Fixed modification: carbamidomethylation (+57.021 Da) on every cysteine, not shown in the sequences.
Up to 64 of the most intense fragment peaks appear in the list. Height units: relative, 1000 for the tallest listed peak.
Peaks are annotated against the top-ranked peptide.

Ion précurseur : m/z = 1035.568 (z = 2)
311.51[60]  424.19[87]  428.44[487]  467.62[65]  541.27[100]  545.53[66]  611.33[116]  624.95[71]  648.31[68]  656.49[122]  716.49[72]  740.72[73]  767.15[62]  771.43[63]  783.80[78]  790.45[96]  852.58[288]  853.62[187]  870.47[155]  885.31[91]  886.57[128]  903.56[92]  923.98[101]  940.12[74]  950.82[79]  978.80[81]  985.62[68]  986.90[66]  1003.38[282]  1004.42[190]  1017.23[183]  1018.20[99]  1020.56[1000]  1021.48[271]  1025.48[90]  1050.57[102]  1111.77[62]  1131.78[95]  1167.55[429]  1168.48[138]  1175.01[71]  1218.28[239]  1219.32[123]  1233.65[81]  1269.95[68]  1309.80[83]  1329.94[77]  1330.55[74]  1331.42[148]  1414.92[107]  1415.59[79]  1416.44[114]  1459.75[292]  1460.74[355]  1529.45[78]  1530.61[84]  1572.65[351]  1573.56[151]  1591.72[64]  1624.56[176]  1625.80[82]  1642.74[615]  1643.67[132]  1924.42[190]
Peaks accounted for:
- y4, 428.44
- y5, 541.27
- y6, 656.49
- y8, 852.58
- y10, 1020.56
- y11, 1167.55
- y12, 1330.55
- y13, 1459.75
- y14, 1572.65
- b6, 611.33
- b8, 903.56
- b9, 1050.57
- b13, 1414.92
- b15, 1642.74
- b8-H2O, 885.31
- y8 M+1, 853.62
- y10 M+1, 1021.48
- y11 M+1, 1168.48
- y14 M+1, 1573.56
- b15 M+1, 1643.67
Candidates, best first: {"LLDGVIEYM[+15.9949]PAPVDIPAIK": "near certain, 99%"}
Molecular formula: C96H156N20O28S | Theoretical neutral mass: 2069.1119 Da | Share of listed intensity explained: 52% | Neutral mass: 2069.121 Da

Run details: Species in the dataset: Acetobacterium wieringae and Anaerotignum neopropionicum DSM 3847. Proteins were subjected to digestion with trypsin. Acquisition: CID on LTQ Orbitrap. Fragments were measured at unit resolution, so match them within 0.5 m/z.